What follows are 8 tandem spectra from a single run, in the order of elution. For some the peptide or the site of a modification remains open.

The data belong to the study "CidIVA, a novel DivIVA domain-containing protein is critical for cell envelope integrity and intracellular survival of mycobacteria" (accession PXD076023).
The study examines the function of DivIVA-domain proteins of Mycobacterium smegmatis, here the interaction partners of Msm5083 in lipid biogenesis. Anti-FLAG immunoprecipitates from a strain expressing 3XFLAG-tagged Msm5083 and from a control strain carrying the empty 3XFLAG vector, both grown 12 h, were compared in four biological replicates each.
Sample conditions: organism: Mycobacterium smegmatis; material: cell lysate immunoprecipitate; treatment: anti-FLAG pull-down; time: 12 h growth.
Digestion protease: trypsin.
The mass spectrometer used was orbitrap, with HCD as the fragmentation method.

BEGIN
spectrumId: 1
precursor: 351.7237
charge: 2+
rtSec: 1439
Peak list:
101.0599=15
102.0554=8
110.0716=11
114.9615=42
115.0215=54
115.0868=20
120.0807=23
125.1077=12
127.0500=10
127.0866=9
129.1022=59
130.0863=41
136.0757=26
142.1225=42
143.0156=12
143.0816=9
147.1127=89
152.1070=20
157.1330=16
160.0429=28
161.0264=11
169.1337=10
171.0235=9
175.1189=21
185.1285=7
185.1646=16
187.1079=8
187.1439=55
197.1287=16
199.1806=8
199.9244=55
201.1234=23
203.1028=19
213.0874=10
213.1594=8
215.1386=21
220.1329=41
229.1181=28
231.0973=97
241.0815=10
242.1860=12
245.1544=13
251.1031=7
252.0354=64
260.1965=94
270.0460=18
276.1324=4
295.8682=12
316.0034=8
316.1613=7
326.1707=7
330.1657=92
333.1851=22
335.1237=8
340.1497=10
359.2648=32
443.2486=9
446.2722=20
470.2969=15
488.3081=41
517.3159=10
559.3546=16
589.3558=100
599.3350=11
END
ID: no reliable match

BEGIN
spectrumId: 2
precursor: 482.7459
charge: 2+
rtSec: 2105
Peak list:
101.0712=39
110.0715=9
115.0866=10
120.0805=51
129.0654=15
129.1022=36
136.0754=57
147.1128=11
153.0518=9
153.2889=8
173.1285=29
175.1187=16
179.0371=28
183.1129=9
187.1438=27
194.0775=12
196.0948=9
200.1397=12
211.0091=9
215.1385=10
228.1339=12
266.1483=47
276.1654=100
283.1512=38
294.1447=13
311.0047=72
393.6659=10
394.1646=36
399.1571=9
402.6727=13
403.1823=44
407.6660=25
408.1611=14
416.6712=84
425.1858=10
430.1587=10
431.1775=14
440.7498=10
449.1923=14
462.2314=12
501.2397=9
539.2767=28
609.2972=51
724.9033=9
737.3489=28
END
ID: GGIQFADTR
Confidence: probable
Peak assignments:
101.0712,immonium Q
120.0805,immonium F
175.1187,y1
200.1397,a3
228.1339,b3
276.1654,y2
462.2314,y4
609.2972,y5
737.3489,y6

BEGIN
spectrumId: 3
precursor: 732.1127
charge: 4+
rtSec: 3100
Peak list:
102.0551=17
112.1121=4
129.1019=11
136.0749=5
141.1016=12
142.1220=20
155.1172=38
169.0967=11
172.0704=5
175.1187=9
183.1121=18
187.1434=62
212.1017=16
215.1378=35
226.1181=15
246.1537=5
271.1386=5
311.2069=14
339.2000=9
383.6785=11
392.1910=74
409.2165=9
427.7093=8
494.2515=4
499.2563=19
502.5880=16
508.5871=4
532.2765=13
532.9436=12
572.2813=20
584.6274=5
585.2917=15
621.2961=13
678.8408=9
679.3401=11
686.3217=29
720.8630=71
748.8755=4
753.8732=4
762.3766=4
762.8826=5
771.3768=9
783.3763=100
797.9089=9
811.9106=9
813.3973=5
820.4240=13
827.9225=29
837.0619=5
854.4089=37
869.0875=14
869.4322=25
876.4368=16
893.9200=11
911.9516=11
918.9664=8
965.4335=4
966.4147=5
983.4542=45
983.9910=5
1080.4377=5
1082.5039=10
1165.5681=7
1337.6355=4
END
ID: ITPAGLK(+42.01)ESHPHDVAM(+15.99)TVEAPNYYAR
Confidence: favoured
Alternative assignments: (+42.01)-ITPAGLKESHPHDVAM(+15.99)TVEAPNYYAR, outside chance
Peak assignments for the leading candidate:
102.0551,immonium E
136.0749,immonium Y
141.1016,internal-PA-CO
169.0967,internal-PA
175.1187,y1
187.1434,a2
212.1017,internal-PN
215.1378,b2
226.1181,internal-PAG
246.1537,y2
339.2000,internal-PAGL
383.6785,y6-NH3++
392.1910,y6++
409.2165,y3
427.7093,y7++
572.2813,y4
686.3217,y5
762.8826,b14++
783.3763,y6
854.4089,y7
965.4335,y8-H2O
966.4147,y8-NH3
983.4542,y8
1165.5681,y10-H2O
1337.6355,y12-CH4SO

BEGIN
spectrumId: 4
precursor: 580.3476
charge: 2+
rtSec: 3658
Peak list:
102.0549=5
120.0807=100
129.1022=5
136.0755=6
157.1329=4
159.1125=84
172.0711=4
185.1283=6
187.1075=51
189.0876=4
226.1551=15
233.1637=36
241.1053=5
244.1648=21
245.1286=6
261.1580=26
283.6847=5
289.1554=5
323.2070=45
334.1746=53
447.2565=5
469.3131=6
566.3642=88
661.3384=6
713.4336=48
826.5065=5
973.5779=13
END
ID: none found

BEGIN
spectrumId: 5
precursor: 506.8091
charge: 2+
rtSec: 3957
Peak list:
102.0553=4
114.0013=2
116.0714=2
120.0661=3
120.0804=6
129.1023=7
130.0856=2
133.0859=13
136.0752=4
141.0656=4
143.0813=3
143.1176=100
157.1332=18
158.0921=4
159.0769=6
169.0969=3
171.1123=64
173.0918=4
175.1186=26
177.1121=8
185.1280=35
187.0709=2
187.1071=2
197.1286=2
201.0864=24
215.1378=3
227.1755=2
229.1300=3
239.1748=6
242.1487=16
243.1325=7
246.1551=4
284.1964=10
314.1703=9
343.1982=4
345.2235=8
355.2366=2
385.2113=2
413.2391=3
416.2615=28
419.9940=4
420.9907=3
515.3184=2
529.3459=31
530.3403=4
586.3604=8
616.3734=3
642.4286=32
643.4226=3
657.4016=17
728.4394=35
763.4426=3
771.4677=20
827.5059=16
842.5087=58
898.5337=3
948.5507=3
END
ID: AVAELLAVAR
Confidence: probable
Peak assignments:
102.0553,immonium E
143.1176,a2
157.1332,internal-LA-CO
158.0921,y1-NH3
171.1123,b2
173.0918,internal-AE-CO
175.1186,y1
185.1280,internal-LA
201.0864,internal-AE
215.1378,internal-EL-CO
227.1755,internal-LL
229.1300,y2-NH3
242.1487,b3
243.1325,internal-EL
246.1551,y2
284.1964,internal-LAV
314.1703,internal-AEL
345.2235,y3
413.2391,y8-NH3++
416.2615,y4
529.3459,y5
642.4286,y6
771.4677,y7
842.5087,y8

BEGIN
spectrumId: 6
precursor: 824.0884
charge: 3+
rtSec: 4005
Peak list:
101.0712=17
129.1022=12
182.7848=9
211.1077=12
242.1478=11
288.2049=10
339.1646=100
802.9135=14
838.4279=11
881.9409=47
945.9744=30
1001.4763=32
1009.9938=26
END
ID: (-17.03)-QVQLQQSGAELAKPGASVK(+42.01)MSC(+57.02)K
Confidence: uncertain
Alternative assignments: (-17.03)-QVQLQQSGAELAKPGASVKMSC(+57.02)K(+42.01), outside chance; (-17.03)-QVQLQQSGAELAK(+42.01)PGASVKMSC(+57.02)K, outside chance
Peak assignments for the leading candidate:
101.0712,immonium Q
129.1022,y1-H2O
211.1077,b2
242.1478,internal-QL
339.1646,b3
838.4279,y16++
881.9409,y17++
945.9744,y18++
1001.4763,y19-NH3++
1009.9938,y19++

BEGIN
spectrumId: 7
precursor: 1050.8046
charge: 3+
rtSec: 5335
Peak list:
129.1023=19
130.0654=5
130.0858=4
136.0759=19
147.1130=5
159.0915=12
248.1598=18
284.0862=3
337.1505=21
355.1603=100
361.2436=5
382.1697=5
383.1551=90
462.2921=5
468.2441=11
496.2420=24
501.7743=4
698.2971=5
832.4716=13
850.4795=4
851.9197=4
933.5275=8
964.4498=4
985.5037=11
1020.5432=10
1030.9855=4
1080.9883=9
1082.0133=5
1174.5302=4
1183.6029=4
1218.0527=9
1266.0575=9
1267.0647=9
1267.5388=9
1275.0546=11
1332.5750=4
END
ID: unknown

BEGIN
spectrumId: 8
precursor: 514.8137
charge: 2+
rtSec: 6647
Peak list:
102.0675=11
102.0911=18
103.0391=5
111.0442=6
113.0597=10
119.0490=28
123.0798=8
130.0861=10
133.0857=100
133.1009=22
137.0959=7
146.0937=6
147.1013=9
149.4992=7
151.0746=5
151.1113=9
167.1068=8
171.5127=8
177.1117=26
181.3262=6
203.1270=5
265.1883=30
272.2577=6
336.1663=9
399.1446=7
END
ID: no reliable match